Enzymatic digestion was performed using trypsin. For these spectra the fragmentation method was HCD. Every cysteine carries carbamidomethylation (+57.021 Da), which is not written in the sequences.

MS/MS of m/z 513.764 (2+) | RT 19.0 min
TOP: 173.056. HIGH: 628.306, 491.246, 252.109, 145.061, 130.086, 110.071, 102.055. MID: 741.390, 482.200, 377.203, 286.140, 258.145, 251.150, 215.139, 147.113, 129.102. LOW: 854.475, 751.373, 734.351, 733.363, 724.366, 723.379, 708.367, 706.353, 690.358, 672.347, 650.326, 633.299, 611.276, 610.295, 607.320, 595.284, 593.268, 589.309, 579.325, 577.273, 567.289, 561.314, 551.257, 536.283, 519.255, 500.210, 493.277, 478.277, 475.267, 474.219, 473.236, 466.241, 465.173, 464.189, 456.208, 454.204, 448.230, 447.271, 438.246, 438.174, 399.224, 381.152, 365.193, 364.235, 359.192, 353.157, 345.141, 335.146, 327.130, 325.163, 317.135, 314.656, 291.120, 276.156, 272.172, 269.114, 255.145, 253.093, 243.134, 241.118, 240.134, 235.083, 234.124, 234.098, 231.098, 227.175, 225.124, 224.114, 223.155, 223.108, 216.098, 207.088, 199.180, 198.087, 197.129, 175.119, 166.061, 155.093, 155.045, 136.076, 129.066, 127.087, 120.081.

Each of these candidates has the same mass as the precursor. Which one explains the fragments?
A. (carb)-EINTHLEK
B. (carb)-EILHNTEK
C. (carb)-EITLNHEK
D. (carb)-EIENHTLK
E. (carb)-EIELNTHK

(carb)-EILHNTEK, candidate B. b and y ion matches: 7 for A, 14 for B, 7 for C, 5 for D and 5 for E.

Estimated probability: 0.99
Fragment assignments: 102.055 = imm E; 110.071 = imm H; 129.102 = y1-H2O; 130.086 = y1-NH3; 145.061 = a1; 147.113 = y1; 173.056 = b1; 198.087 = int(NT-H2O); 199.180 = int(IL-CO); 216.098 = int(NT); 223.155 = int(LH-CO); 224.114 = int(HN-CO); 227.175 = int(IL); 231.098 = int(TE); 251.150 = int(LH); 252.109 = int(HN); 258.145 = a2; 276.156 = y2; 286.140 = b2; 314.656 = y5²⁺; 327.130 = int(NTE-H2O); 335.146 = int(HNT-H2O); 345.141 = int(NTE); 353.157 = int(HNT); 359.192 = y3-H2O; 364.235 = int(ILH); 365.193 = int(LHN); 377.203 = y3; 399.224 = b3; 466.241 = int(LHNT); 473.236 = y4-H2O; 474.219 = y4-NH3; 478.277 = int(ILHN); 482.200 = int(HNTE); 491.246 = y4; 536.283 = b4; 610.295 = y5-H2O; 611.276 = y5-NH3; 628.306 = y5; 633.299 = b5-NH3; 650.326 = b5; 723.379 = y6-H2O; 724.366 = y6-NH3; 733.363 = b6-H2O; 734.351 = b6-NH3; 741.390 = y6; 751.373 = b6; 854.475 = y7